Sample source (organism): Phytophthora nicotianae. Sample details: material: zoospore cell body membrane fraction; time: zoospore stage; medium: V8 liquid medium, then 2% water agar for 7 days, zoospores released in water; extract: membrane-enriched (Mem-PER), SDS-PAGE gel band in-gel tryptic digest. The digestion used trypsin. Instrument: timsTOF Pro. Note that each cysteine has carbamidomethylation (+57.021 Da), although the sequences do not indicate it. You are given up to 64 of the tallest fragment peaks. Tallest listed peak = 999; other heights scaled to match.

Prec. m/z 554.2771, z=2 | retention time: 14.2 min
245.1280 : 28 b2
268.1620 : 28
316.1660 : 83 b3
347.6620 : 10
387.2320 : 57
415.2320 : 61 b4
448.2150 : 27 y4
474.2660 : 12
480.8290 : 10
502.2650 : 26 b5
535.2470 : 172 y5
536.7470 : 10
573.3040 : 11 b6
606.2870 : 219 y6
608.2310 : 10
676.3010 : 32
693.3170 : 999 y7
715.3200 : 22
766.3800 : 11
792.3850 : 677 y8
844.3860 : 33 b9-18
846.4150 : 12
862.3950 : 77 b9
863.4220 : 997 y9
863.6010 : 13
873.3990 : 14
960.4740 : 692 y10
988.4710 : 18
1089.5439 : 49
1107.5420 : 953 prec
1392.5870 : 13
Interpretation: FPAVSASSDAR
Probability: 0.99
Runners-up: none
Mods: none
Mass error: +3.6 ppm
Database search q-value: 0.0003
Order not fixed by the main ion series: S8-D9, A10-R11